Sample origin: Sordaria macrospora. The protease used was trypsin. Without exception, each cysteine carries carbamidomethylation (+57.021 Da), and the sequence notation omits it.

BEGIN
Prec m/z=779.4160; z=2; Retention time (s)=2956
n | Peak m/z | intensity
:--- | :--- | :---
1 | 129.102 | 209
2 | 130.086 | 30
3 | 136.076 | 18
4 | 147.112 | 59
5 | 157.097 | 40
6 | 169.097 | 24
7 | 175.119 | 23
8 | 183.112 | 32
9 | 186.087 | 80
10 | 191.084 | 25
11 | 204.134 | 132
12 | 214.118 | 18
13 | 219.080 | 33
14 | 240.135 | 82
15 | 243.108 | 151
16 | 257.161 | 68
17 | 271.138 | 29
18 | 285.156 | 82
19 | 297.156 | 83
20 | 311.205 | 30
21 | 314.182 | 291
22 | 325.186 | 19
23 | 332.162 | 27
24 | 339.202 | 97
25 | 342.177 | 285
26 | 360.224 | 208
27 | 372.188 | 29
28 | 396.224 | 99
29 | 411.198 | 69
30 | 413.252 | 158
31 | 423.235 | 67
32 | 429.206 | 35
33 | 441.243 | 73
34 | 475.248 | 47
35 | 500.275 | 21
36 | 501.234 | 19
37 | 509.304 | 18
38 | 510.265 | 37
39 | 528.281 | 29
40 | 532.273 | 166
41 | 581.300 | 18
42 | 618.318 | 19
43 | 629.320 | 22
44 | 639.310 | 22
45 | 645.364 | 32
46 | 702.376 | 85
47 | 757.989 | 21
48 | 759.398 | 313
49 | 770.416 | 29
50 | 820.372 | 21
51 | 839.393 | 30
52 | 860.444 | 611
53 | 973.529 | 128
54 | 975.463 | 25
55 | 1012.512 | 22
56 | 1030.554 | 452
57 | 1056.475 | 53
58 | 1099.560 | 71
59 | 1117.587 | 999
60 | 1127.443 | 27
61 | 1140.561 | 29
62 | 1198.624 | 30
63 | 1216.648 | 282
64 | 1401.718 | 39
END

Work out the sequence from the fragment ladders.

The precursor m/z of 779.4160 at charge 2+ translates to a neutral mass of 1556.817 Da.

Reading from the C-terminal end, the y series starts at water plus a proton (19.018):
y1 147.112: +128.094 = K
y2 204.134: +57.022 = G
y 360.224: +156.090 = possibly R, or G + V (order not shown)
y 475.248: +115.024 = D
y 532.273: +57.025 = G
y 645.364: +113.091 = L/I
y 702.376: +57.012 = G
y 759.398: +57.022 = G
y 860.444: +101.046 = T
y 973.529: +113.085 = L/I
y 1030.554: +57.025 = G
y 1117.587: +87.033 = S
y 1216.648: +99.061 = V
y 1401.718: +185.070 = possibly A + N, or G + Q (order not shown)
Last y -> MH+ (whole peptide): 156.11 = possibly R, or G + V (order not shown)

The b ions, taken from the N-terminus, build up from a proton (1.007):
b 157.097: +156.090 = possibly R, or G + V (order not shown)
b 214.118: +57.021 = G
b 271.138: +57.020 = G
b 342.177: +71.039 = A
b 441.243: +99.066 = V
b 528.281: +87.038 = S

Result: [156.090 Da]GGAVSGLTGGLGD[156.090 Da]GK, incomplete where a mass is shown. Each L may be isoleucine.

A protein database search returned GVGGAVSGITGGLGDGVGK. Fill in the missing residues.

156.090 = GV (calculated 156.090)
156.090 = GV (calculated 156.090)
Peptide mass: 1556.816 Da (calculated).

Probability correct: 99%
Annotation: 147.112 = y1, 204.134 = y2, 360.224 = y4, 475.248 = y5, 532.273 = y6, 645.364 = y7, 702.376 = y8, 759.398 = y9, 860.444 = y10, 973.529 = y11, 1030.554 = y12, 1117.587 = y13, 1216.648 = y14, 1401.718 = y17, 157.097 = b2, 214.118 = b3, 271.138 = b4, 342.177 = b5, 441.243 = b6, 528.281 = b7, 130.086 = y1-NH3, 1099.560 = y13-H2O, 423.235 = b6-H2O, 510.265 = b7-H2O, 129.102 = a2, 314.182 = a5, 413.252 = a6, 770.416 = precursor-H2O^2, 186.087 = GGA internal, 285.156 = VGGA internal